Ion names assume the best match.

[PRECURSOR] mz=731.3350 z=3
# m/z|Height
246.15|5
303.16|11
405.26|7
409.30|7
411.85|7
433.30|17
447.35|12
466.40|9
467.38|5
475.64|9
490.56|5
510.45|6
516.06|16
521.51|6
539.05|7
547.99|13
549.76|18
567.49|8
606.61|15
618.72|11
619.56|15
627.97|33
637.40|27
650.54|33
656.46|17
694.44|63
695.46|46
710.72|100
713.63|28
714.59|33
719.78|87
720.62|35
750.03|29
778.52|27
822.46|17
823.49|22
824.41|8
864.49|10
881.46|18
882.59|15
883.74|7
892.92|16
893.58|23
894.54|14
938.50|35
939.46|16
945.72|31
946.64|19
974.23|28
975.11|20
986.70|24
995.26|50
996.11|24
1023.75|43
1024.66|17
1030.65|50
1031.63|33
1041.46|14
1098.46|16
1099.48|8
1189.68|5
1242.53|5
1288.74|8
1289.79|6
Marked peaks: 246.15 is y2; 409.30 is y3; 411.85 is b7++; 433.30 is b4-NH3; 447.35 is b8++; 539.05 is b10-H2O++; 547.99 is b10++; 549.76 is y8++; 627.97 is b11++; 650.54 is y10++; 694.44 is y5; 750.03 is b13++; 822.46 is b7; 823.49 is y6; 824.41 is y6 isotope; 893.58 is b8; 894.54 is b8 isotope; 938.50 is y7; 939.46 is y7 isotope; 974.23 is b16++; 1023.75 is b17++; 1098.46 is y8; 1099.48 is y8 isotope
Rank 1: QAHLC[Carbamidomethyl]VLASNC[Carbamidomethyl]DEPM[Carbamidomethyl]YVK
P(correct): 45%
Lower-ranked matches: QAHLC[Carbamidomethyl]VLASNC[Carbamidomethyl]DE[Carbamidomethyl]PMYVK [15%]; QAHLC[Carbamidomethyl]VLASNC[Carbamidomethyl]D[Carbamidomethyl]EPMYVK [10%]
The fragments leave the site open.

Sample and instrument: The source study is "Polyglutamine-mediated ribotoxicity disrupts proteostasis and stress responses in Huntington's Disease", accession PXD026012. The study covers Homo sapiens and Mus musculus. Sample details: method: CID, ion trap MS/MS peak list (MaxQuant). Peptides were produced with trypsin as the protease. Fragment tolerance: 0.5 m/z.